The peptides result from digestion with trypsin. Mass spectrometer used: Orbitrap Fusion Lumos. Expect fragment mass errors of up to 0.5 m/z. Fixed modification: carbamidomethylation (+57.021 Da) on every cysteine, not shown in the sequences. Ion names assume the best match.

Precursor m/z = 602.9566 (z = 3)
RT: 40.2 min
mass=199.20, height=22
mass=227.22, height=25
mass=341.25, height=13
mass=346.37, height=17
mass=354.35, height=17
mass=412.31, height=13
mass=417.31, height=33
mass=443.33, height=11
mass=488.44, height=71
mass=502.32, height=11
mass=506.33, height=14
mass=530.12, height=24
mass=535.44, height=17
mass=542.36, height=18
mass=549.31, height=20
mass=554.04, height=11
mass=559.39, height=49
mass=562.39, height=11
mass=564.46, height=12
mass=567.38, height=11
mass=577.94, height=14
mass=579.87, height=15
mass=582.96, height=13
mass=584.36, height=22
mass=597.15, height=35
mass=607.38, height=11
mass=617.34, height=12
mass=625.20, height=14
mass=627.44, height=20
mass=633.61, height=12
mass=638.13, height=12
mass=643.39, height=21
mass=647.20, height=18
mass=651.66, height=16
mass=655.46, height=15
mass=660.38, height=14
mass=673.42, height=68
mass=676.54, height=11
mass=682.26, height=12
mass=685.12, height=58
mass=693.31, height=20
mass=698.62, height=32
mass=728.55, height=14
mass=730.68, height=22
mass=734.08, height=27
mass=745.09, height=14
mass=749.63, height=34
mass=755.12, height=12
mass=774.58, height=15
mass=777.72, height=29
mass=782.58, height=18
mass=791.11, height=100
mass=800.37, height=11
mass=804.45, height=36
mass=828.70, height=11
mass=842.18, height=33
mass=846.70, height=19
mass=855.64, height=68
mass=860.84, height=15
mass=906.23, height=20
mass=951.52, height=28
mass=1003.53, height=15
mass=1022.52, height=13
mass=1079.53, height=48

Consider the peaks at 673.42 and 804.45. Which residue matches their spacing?
The distance between the peaks is 131.03, which fits the residue mass of methionine (M), 131.04.

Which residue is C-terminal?
That is arginine (R).

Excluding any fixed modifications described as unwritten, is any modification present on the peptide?
Nope.

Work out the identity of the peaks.
346.37 (y3 +GNR), 417.31 (y4 +A), 488.44 (y5 +A), 559.39 (y6 +A), 673.42 (y7 +N), 804.45 (y8 +M), 951.52 (y9 +F), 1022.52 (y10 +A), 1079.53 (y11 +G), 698.62 (y14++ +STK), 734.08 (y15++ +A), 791.11 (y16++ +N), 855.64 (y17++ +E), 227.22 (b2 +PE), 341.25 (b3 +N), 412.31 (b4 +A), 728.55 (b7 +STK), 1003.53 (b10 +GAF), 502.32 (b10++), 625.20 (b12++ +MN), 660.38 (b13++ +A), 542.36 (y6-NH3), 199.20 (a2), 597.15 (parent-H2O+++)

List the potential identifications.
PENASTKGAFMNAAAGNR
Conf.: almost certain

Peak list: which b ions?
b2, b3, b4, b7, b10, b12 and b13.

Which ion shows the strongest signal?
mz=791.11; ion=y16++; description=the last 16 residues (NASTKGAFMNAAAGNR), charge 2+

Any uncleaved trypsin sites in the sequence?
Missed cleavage count: 1; located after K7.